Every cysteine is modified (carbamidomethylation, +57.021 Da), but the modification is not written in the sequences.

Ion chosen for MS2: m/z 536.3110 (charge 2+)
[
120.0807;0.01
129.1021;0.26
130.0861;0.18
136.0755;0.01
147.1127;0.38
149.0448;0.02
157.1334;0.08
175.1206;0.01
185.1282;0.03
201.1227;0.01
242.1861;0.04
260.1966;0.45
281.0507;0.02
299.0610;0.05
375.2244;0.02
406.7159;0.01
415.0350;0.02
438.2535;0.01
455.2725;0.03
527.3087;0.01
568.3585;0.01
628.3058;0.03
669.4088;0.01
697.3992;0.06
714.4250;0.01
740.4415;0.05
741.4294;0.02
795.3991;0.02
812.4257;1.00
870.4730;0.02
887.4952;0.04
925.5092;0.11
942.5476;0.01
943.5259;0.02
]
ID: ALNRIEDIK [0.99]
PTMs: none; Calculated mass: 1070.6084 Da; Cleavages seen: 6 of 8; Order not fixed by the main ion series: A1-L2, N3-R4
Assignments:
mz,ion
129.1021,y1-H2O+
130.0861,y1-NH3+
147.1127,y1+
157.1334,a2+
185.1282,b2+
242.1861,y2-H2O+
260.1966,y2+
375.2244,y3+
406.7159,b7++
455.2725,b4+
527.3087,precursor-H2O++
568.3585,b5+
669.4088,a6+
697.3992,b6+
795.3991,b7-NH3+
812.4257,b7+
870.4730,y7-NH3+
887.4952,y7+
925.5092,b8+

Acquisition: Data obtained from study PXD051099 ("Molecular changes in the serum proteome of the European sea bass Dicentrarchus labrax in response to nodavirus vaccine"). The material is from Dicentrarchus labrax. The sample: material: blood serum. Cleavage enzyme: trypsin. Instrument: Orbitrap Exploris 480.